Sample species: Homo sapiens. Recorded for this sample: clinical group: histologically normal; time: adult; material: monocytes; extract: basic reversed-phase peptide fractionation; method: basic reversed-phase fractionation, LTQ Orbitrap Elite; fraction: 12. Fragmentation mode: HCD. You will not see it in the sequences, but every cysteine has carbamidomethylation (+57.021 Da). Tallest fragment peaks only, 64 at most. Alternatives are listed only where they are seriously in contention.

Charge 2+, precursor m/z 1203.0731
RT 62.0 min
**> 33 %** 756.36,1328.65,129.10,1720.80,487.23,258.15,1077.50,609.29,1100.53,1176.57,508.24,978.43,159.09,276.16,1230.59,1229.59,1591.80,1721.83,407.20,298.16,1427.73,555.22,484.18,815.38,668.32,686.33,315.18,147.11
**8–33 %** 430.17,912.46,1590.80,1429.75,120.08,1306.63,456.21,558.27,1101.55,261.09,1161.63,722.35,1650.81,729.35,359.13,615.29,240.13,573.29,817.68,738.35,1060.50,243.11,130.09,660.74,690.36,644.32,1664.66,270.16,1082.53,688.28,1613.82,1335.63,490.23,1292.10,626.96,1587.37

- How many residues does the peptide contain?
  Residue count: 22.

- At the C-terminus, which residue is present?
  Lysine (K).

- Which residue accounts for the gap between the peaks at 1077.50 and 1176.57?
  The peaks are 99.07 apart, matching valine (V) with residue mass 99.07.

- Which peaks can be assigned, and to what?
  120.08  imm F
129.10  y1-H2O
130.09  y1-NH3
147.11  y1
159.09  imm W
258.15  y2-H2O
261.09  int(ME)
276.16  y2
298.16  b2-NH3
315.18  b2
359.13  int(WGD)
407.20  y3
430.17  int(WGDA)
487.23  b4
490.23  y4-H2O
508.24  y4
558.27  b5
609.29  y5
615.29  b6
644.32  b12-H2O^2
668.32  b7-H2O
686.33  b7
738.35  y6-H2O
756.36  y6
815.38  b8
912.46  y8
978.43  b9
1077.50  b10
1082.53  y10-H2O
1100.53  y10
1176.57  b11
1229.59  y11
1230.59  y11 13C
1328.65  y12
1427.73  y13
1590.80  y14
1591.80  y14 13C

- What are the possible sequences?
  1) KWGDAGAEYVVESTGVFTTMEK [confident, 99%]

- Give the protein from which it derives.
  Glyceraldehyde-3-phosphate dehydrogenase (GAPDH, P04406), residues 86 to 107.

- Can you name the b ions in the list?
  b2, b4, b5, b6, b7, b8, b9, b10 and b11.

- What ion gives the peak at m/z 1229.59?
  It is y11 at m/z 1229.59: the last 11 residues (ESTGVFTTMEK), charge 1+.

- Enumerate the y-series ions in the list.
  y1, y2, y3, y4, y5, y6, y8, y10, y11, y12, y13 and y14.